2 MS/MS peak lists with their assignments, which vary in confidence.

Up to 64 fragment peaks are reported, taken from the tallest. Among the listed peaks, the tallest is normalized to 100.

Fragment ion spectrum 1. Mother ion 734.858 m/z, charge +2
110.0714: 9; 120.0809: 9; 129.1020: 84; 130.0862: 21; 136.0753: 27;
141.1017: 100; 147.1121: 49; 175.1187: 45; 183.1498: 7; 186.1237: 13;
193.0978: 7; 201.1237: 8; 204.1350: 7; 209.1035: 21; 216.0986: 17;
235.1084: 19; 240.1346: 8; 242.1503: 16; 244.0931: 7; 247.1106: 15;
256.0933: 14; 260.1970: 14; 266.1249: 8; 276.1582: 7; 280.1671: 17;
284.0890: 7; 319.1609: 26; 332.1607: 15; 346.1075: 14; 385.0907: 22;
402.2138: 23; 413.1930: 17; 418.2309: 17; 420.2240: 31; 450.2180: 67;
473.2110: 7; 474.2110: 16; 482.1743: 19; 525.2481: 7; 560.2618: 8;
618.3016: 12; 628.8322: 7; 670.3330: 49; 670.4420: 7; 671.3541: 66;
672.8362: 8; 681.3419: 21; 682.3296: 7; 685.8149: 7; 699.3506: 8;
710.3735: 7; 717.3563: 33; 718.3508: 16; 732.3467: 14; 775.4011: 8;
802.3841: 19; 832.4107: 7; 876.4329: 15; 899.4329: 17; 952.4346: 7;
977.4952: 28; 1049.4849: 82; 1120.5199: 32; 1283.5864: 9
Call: [+57.0215]-KYAPGYNAEVGDK [50%] / K[+57.0215]YAPGYNAEVGDK [40%]
Peak labels for the leading candidate: 147.1121 (y_1), 319.1609 (y_3), 418.2309 (y_4), 618.3016 (y_6), 732.3467 (y_7), 952.4346 (y_9), 1049.4849 (y_10), 525.2481 (y_10 2+), 1120.5199 (y_11), 1283.5864 (y_12), 186.1237 (b_1), 420.2240 (b_3), 129.1020 (y_1-H2O), 130.0862 (y_1-NH3), 332.1607 (b_2-NH3), 402.2138 (b_3-H2O), 136.0753 (immonium Y)

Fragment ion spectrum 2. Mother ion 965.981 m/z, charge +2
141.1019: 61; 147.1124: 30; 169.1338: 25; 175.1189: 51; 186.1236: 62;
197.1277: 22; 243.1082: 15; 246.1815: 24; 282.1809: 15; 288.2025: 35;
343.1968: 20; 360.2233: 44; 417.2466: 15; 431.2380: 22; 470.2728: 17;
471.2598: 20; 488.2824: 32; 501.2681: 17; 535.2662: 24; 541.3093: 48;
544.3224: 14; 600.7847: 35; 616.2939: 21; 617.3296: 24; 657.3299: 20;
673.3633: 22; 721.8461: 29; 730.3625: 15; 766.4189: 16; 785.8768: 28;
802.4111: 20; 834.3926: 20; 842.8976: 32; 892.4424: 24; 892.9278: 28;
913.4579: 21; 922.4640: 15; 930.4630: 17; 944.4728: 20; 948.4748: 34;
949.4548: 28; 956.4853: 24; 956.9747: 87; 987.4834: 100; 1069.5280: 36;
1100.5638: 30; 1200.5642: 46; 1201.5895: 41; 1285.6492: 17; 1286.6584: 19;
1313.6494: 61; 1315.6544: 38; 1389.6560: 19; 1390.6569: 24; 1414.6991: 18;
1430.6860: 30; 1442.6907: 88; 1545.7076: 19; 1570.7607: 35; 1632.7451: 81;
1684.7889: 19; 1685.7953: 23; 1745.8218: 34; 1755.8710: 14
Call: [+57.0215]-KLSDDNTIGQEEIQQR [65%] / K[+57.0215]LSDDNTIGQEEIQQR [25%]
Peak labels for the leading candidate: 175.1189 (y_1), 431.2380 (y_3), 544.3224 (y_4), 673.3633 (y_5), 802.4111 (y_6), 930.4630 (y_7), 987.4834 (y_8), 1100.5638 (y_9), 1315.6544 (y_11), 1430.6860 (y_12), 1545.7076 (y_13), 1632.7451 (y_14), 1745.8218 (y_15), 186.1236 (b_1), 501.2681 (b_4), 616.2939 (b_5), 944.4728 (b_8), 282.1809 (b_2-NH3), 956.9747 (precursor-H2O 2+)
Another precursor seems to contribute: PVTSRPQSSEMLEQNVK, charge 2, m/z 965.49; its peaks: 147.1124 (y_1), 197.1277 (b_2), 246.1815 (y_2), 360.2233 (y_3), 488.2824 (y_4), 541.3093 (b_5), 617.3296 (y_5), 766.4189 (b_7), 1069.5280 (b_10), 1200.5642 (b_11), 1313.6494 (b_12), 1442.6907 (b_13), 1570.7607 (b_14), 1684.7889 (b_15)

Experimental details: The sample is from Mus musculus. Sample details: genotype: wild type. The peptides come from proteins digested with trypsin. Acquired on Q Exactive Plus with HCD.